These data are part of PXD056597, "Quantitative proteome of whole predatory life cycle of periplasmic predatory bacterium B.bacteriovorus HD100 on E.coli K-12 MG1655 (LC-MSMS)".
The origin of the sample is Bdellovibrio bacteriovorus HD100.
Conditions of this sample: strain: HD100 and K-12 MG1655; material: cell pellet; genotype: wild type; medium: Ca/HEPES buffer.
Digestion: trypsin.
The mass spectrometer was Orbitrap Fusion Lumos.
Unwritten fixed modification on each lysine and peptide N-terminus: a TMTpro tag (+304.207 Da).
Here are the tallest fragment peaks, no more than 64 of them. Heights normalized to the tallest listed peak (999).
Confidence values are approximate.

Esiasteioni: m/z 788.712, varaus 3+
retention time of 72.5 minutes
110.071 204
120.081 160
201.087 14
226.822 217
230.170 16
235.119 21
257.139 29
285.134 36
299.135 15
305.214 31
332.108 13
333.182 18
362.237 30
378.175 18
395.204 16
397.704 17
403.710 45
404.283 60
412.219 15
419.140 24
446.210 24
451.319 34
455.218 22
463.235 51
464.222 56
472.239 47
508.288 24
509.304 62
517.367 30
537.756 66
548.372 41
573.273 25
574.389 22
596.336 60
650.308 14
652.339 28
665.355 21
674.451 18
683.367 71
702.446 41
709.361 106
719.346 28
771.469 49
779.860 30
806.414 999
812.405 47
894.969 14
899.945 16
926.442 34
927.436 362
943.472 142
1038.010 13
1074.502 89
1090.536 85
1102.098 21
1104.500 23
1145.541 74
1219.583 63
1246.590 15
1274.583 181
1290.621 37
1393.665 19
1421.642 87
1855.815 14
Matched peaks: 395.204: y3; 508.288: y4; 652.339: y6; 709.361: y7; 806.414: y8; 403.710: y8^2; 943.472: y9; 472.239: y9^2; 1090.536: y10; 1219.583: y11; 1290.621: y12; 719.346: y13^2; 1855.815: y17; 362.237: b1; 509.304: b2; 596.336: b3; 683.367: b4; 812.405: b5; 927.436: b6; 1074.502: b7; 1145.541: b8; 1274.583: b9; 1421.642: b10; 779.860: b11^2; 378.175: y3-17; 926.442: y9-17; 463.235: y9-18^2; 665.355: b4-18; 1246.590: a9; 1393.665: a10; 201.087: internal-AE; 235.119: internal-HP; 257.139: internal-FH-28; 285.134: internal-FH; 299.135: internal-PGGS; 332.108: internal-SED; 412.219: internal-PGGSL; 419.140: internal-SSED; 110.071: imm. H; 120.081: imm. F; 305.214: cleaved tag
Call: GFSSEDFAEFHPGGSLGYR - 99%
Formula: C101[13C]7H151N25[15N]2O33; Matched intensity: 80%; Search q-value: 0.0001; Species: Bdellovibrio bacteriovorus; Stretches of unproven order: G14-S15, G17-R19